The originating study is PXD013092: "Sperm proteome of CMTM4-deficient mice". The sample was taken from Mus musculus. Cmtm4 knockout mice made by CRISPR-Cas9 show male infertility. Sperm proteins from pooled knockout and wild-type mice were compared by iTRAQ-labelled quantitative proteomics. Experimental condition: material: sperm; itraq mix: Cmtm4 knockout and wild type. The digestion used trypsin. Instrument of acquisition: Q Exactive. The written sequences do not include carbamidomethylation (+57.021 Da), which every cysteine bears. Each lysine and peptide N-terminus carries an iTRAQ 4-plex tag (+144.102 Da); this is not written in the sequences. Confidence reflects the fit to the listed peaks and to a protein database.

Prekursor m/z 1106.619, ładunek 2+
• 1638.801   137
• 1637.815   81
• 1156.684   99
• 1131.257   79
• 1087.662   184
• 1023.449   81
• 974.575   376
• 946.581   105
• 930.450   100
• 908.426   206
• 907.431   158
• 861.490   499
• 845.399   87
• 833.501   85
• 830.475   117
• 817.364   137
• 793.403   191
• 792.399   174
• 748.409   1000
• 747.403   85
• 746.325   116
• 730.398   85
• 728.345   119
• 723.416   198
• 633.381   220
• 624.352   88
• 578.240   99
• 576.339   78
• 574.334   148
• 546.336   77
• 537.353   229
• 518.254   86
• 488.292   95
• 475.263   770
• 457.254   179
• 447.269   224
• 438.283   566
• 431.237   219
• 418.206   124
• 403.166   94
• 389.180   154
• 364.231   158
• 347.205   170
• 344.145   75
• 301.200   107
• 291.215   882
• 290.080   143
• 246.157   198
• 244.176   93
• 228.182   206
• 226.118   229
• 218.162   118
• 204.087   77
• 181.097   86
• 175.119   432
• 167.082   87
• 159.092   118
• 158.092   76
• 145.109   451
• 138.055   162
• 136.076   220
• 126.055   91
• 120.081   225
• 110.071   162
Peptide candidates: {"TKDDIIICEIGEVFK": 0.99}
Modified residues: only the fixed ones; Calculated monoisotopic mass: 2211.2186 Da; Backbone bonds with an ion: 11 of 14; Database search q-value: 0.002; Organism: Mus musculus; Precursor neutral mass: 2211.223 Da
Peak labels: 291.215: y1, 438.283: y2, 537.353: y3, 723.416: y5, 246.157: b1, 633.381: b3, 748.409: b4, 861.490: b5, 974.575: b6, 1087.662: b7, 624.352: b8++, 730.398: b4-H2O, 218.162: a1, 833.501: a5, 946.581: a6, 344.145: internal-DDI, 403.166: internal-ICE, 120.081: imm F, 145.109: whole tag